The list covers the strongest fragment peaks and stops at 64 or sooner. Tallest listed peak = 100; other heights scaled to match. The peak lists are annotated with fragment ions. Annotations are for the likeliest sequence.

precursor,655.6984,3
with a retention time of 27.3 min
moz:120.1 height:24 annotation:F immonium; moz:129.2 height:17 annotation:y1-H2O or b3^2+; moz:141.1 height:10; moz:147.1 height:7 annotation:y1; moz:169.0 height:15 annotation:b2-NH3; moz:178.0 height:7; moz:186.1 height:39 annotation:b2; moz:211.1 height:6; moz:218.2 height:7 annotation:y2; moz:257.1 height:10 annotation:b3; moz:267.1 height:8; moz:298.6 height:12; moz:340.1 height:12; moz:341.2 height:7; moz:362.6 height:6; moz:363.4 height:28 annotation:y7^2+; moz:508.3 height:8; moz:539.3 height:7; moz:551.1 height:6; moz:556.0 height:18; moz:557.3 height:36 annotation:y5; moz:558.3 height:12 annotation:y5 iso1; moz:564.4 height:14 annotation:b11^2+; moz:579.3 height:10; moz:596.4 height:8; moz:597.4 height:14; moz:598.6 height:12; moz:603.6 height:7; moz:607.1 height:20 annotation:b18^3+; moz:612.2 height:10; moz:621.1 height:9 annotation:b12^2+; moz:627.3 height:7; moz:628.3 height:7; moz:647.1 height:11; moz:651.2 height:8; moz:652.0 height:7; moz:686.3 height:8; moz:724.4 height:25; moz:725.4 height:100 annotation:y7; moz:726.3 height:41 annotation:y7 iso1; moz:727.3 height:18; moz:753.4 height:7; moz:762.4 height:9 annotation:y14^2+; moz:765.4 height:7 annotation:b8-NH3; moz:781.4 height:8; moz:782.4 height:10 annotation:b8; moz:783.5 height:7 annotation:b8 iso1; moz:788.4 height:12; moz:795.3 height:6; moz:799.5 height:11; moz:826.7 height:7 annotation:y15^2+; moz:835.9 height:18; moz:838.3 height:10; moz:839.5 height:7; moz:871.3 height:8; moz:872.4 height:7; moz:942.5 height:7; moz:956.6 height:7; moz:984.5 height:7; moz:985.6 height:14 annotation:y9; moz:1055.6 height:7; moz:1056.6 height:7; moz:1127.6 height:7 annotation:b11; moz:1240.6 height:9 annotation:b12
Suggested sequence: ANAGKPKDPTFIPAPIQ(+0.98)AK
Match confidence: probable, 95%
Modifications: deamidation on Q17; Monoisotopic mass: 1964.0731 Da; Intensity explained: 54%; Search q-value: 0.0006; From protein: Angiotensinogen (AGT, P01019); Protein's organism: Homo sapiens; Observed mass: 1964.073 Da; Order not shown by the fragments: A1-N2, P6-D8, P9-T10, P13-A14, P15-Q17

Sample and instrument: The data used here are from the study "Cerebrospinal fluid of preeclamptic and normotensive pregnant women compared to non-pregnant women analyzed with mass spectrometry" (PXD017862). Source species: Homo sapiens. The study asks whether pregnancy-related proteins in cerebrospinal fluid are associated with preeclampsia. CSF collected at spinal anesthesia from preeclamptic women, normotensive pregnant women and non-pregnant women was compared by label-free proteomics. The sample: material: cerebrospinal fluid; clinical group: non-pregnant. Digestion: trypsin. For these measurements the instrument was Orbitrap Fusion Lumos and fragmentation was done by HCD. MS2 resolution: low (0.5 m/z tolerance).